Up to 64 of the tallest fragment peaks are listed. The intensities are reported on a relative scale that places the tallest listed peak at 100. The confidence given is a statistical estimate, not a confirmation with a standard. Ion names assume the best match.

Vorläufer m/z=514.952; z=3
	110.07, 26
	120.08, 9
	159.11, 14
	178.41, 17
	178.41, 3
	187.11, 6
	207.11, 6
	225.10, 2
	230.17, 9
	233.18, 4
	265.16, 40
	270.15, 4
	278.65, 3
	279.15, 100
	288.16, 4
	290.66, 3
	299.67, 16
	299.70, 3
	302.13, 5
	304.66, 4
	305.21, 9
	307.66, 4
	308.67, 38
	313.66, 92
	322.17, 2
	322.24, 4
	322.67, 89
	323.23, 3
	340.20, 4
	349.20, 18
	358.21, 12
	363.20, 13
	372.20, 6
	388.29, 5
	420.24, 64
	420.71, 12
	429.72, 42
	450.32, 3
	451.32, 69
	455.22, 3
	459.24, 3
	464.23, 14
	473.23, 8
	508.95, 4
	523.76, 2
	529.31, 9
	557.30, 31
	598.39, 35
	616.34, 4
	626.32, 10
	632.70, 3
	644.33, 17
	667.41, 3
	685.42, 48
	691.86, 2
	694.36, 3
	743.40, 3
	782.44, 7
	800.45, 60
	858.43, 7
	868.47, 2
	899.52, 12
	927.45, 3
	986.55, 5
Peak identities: y1 at 451.32, y2 at 598.39, y2(2+) at 299.70, y3 at 685.42, y4 at 800.45, y5 at 899.52, y6 at 986.55, b1 at 420.24, b2 at 557.30, b2(2+) at 279.15, b3 at 644.33, b3(2+) at 322.67, b4 at 743.40, b4(2+) at 372.20, b5 at 858.43, b5(2+) at 429.72, b6(2+) at 473.23, y3-18 at 667.41, y4-18 at 782.44, b2-18(2+) at 270.15, b3-18 at 626.32, b3-18(2+) at 313.66, b4-18(2+) at 363.20, b5-18(2+) at 420.71, b6-18 at 927.45, b6-18(2+) at 464.23, a2 at 529.31, a3 at 616.34, prec-18(3+) at 508.95, int. SV-28 at 159.11, int. SV at 187.11, int. HS at 225.10, int. SVD at 302.13, immonium H at 110.07, immonium F at 120.08, intact tag at 305.21
Plausible peptides: {"(tmtpro)-DHSVDSFK(tmtpro)": "secure"}
Modifications: a TMTpro tag on the N-terminus and a TMTpro tag on K8 | Formula: C56[13C]14H109N13[15N]4O21 | Intensity explained: 79% | Cleavages seen: 7 of 7 | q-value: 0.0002 | Protein: WASH complex subunit 2A (WASHC2A, Q641Q2) | Protein positions: 907-914 | Protein's organism: Homo sapiens | Neutral mass: 1541.834 Da | Residues whose order the peaks leave open: none

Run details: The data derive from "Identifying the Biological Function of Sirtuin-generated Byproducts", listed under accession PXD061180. The sample analysed here came from Homo sapiens. Experimental condition: strain: HCT116; material: cell lysate; extract: soluble fraction after 48-58 °C heat gradient; multiplexed treatments: water control, O-acetyl-ADP-ribose, ADP-ribose, nicotinamide, NAD, AMP (1 mM each). Digestion: trypsin. Peptides were fragmented with HCD and the spectra were recorded on Orbitrap Fusion Lumos.